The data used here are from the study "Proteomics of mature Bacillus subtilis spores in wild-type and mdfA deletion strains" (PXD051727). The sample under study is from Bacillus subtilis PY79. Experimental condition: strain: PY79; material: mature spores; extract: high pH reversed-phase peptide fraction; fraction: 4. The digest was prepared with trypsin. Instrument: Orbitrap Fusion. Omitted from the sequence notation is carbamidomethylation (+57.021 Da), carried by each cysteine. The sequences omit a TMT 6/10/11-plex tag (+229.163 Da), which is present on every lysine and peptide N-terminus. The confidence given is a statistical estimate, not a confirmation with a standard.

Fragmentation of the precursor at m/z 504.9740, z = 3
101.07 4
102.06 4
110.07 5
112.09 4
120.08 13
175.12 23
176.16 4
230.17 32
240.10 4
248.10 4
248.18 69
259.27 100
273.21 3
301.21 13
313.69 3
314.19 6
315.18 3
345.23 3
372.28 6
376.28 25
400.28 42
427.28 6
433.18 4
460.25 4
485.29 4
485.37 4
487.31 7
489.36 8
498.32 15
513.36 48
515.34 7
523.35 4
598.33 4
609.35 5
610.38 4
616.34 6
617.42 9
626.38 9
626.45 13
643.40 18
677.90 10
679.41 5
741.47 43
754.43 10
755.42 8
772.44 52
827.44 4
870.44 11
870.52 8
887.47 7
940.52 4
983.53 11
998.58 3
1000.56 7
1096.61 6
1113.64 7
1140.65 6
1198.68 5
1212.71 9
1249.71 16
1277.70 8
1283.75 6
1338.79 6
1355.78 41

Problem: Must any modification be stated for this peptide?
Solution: Modifications to report: none.

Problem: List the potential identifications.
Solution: AVILDEQAIRR 0.99

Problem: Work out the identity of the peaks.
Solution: [(175.12, "y1"), (515.34, "y4"), (643.40, "y5"), (772.44, "y6"), (887.47, "y7"), (1000.56, "y8"), (1113.64, "y9"), (1212.71, "y10"), (301.21, "b1"), (400.28, "b2"), (513.36, "b3"), (626.45, "b4"), (741.47, "b5"), (870.52, "b6"), (998.58, "b7"), (314.19, "y2-NH3"), (427.28, "y3-NH3"), (498.32, "y4-NH3"), (626.38, "y5-NH3"), (313.69, "y5-NH3++"), (754.43, "y6-H2O"), (755.42, "y6-NH3"), (870.44, "y7-NH3"), (983.53, "y8-NH3"), (1096.61, "y9-NH3"), (273.21, "a1"), (372.28, "a2"), (485.37, "a3"), (101.07, "Q immonium"), (102.06, "E immonium"), (112.09, "R-NH3 immonium"), (230.17, "whole tag")]

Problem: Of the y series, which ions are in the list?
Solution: y1, y4, y5, y6, y7, y8, y9 and y10.

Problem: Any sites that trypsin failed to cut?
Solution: 1: after R10.

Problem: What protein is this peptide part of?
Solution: Bifunctional protein PyrR (pyrR, P39765), residues 5 to 15.

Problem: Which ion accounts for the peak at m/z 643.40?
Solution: The peak at m/z 643.40 is y5: the last 5 residues (QAIRR), charge 1+.